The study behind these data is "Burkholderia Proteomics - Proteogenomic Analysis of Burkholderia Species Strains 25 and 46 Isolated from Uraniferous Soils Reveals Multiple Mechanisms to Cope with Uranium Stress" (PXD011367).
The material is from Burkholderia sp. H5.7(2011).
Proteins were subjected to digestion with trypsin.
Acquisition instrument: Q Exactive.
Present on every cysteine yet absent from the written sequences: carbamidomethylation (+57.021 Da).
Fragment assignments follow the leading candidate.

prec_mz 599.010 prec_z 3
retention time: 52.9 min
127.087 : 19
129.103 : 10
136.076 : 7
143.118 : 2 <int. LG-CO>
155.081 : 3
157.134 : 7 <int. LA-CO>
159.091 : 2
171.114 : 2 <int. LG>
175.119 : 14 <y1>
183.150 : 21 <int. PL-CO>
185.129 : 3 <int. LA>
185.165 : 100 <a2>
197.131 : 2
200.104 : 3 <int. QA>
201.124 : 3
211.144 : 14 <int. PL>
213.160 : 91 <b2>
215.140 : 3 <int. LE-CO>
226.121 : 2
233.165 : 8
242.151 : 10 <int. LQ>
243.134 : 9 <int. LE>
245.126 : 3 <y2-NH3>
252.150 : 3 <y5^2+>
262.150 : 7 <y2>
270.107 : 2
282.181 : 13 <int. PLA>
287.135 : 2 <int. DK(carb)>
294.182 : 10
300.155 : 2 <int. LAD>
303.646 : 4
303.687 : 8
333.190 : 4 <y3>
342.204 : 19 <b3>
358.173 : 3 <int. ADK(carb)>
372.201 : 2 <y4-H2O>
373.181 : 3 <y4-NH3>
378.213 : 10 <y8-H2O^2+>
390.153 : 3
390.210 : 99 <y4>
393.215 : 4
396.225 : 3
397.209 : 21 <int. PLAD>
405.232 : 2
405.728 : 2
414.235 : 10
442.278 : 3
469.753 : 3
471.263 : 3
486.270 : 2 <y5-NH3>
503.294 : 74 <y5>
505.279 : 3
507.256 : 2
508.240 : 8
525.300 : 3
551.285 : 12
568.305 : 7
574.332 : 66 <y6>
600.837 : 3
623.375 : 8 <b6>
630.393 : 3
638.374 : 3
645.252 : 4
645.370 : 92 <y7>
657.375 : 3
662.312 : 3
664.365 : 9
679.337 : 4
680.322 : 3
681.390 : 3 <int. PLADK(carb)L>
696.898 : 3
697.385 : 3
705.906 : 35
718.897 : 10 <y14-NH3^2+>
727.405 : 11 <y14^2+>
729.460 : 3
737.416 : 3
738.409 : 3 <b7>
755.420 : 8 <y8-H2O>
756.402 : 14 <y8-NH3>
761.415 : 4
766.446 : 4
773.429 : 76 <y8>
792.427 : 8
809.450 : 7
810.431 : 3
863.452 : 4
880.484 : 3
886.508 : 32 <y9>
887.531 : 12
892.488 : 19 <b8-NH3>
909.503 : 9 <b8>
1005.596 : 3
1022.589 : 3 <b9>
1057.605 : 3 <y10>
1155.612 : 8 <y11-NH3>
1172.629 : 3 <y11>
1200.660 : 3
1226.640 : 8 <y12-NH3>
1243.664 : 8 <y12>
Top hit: VLEPLADK(carb)LQAALGASR (0.90)
PTMs: carbamylation on K8; Explained intensity: 77%; Precursor neutral mass: 1794.008 Da; Order taken from the database: V1-L2, P4-L5